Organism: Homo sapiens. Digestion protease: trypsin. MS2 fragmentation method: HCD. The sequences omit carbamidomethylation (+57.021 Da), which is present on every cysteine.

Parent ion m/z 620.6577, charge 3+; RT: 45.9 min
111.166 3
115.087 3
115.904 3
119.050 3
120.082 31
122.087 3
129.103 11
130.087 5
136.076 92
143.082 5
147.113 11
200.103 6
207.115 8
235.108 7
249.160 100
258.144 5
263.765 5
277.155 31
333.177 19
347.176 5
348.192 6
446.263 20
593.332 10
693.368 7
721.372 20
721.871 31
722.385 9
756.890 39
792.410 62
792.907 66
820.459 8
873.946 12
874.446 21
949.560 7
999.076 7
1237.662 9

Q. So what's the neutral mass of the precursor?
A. Taking the proton mass 1.00728 off the m/z and then multiplying by 3 gives 1858.951 Da.

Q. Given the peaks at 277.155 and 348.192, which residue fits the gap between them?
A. A residue mass of 71.037, that of alanine (A), matches the observed gap of 71.037.

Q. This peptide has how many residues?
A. The peptide has 17 residues.

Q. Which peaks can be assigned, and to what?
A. 115.087 (internal AA-CO), 120.082 (F immonium), 129.103 (y1-H2O), 130.087 (y1-NH3), 136.076 (Y immonium), 143.082 (internal AA), 147.113 (y1), 200.103 (internal AAG), 207.115 (internal YA-CO), 235.108 (internal YA), 249.160 (a2), 258.144 (y2-H2O), 277.155 (b2), 333.177 (y3), 348.192 (b3), 446.263 (y4), 593.332 (y5), 721.372 (y13 2+), 721.871 (y13 2+ isotope), 756.890 (y14 2+), 792.410 (y15 2+), 792.907 (b15 2+), 820.459 (y7), 873.946 (y16 2+), 874.446 (y16 2+ isotope)

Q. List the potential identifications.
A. IYAAGFDSSKNIFLGEK, 0.99

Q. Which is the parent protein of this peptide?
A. E3 ubiquitin-protein ligase pellino homolog 1 (PELI1, Q96FA3), residues 153 to 169.

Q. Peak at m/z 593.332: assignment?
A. The peak at m/z 593.332 comes from y5, that is, the last 5 residues (FLGEK), charge 1+.